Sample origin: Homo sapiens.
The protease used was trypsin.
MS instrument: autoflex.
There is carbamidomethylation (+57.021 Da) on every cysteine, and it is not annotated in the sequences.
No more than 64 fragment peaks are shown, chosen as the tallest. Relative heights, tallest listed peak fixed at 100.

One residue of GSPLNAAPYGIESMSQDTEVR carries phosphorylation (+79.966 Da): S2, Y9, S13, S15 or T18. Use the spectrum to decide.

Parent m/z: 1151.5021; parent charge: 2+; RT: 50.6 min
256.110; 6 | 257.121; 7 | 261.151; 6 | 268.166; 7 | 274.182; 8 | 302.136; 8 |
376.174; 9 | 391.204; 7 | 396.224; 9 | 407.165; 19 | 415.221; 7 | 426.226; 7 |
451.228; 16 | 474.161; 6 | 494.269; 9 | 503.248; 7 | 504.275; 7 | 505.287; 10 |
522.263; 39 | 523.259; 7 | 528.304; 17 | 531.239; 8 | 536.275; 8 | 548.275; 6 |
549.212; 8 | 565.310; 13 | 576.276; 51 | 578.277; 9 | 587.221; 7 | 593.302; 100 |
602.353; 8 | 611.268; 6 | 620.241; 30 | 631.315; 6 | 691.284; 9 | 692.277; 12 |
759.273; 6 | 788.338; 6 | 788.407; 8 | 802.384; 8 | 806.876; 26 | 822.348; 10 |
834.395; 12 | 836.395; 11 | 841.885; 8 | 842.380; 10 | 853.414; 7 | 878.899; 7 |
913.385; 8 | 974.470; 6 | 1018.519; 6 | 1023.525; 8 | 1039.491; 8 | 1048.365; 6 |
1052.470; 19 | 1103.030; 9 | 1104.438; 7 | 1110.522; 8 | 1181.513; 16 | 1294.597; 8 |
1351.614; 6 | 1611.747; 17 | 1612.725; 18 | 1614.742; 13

The assignment to S2 agrees with b_6 at 620.241, b_7 at 691.284 and y_14 at 1611.747, while the assignment to Y9 does not. S2, not S13, is consistent with b_6 at 620.241, y_9 at 1052.470 and y_14 at 1611.747. The observation of b_6 at 620.241, y_9 at 1052.470 and y_14 at 1611.747 is consistent with S2 and inconsistent with S15. The modification sits at S2, so the peptide is GS[Phospho]PLNAAPYGIESMSQDTEVR.

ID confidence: firm, 99%
What each peak is:
274.182,y_2
504.275,y_4
834.395,y_7
1052.470,y_9
1181.513,y_10
1294.597,y_11
1351.614,y_12
1611.747,y_14
841.885,y_15++
1039.491,y_19++
549.212,b_5
620.241,b_6
691.284,b_7
788.338,b_8
451.228,b_5-H3PO4
522.263,b_6-H3PO4
593.302,b_7-H3PO4
853.414,b_9-H3PO4
1023.525,b_11-H3PO4
396.224,int PLNA
842.380,y_15++ iso1